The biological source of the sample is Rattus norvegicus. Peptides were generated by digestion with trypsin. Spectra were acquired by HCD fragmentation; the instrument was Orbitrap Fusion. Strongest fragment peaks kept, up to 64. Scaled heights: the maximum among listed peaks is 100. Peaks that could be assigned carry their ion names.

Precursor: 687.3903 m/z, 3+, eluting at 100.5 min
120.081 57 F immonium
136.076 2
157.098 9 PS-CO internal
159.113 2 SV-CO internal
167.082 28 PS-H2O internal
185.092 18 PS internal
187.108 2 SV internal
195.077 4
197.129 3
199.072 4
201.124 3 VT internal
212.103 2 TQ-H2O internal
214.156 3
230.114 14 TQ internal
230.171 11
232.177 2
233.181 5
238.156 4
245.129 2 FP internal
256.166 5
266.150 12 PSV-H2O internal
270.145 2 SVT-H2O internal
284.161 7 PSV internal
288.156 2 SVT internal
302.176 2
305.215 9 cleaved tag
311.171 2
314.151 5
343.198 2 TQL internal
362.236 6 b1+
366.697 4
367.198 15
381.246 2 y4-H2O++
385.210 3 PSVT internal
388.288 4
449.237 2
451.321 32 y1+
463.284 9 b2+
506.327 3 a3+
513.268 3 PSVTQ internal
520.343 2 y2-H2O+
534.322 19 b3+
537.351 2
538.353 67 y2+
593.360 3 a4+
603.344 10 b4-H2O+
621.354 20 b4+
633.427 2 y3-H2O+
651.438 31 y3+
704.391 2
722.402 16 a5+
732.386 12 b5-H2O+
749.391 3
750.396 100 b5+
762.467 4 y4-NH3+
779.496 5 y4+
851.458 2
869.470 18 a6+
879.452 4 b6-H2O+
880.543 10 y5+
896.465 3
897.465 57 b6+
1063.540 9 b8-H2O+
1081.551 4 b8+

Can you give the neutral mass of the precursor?
2059.149 Da, the result of (m/z minus 1.00728) times 3.

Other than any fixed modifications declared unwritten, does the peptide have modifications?
Yes, it bears a TMTpro tag on the N-terminus and a TMTpro tag on K14.

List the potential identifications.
{"(tmtpro)-GTASEFPSVTQLSK(tmtpro)": "confident, 99%"}

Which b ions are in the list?
b1, b2, b3, b4, b5, b6 and b8.

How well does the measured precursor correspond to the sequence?
The m/z should be 687.3888 in theory, so the error is +2.1 ppm.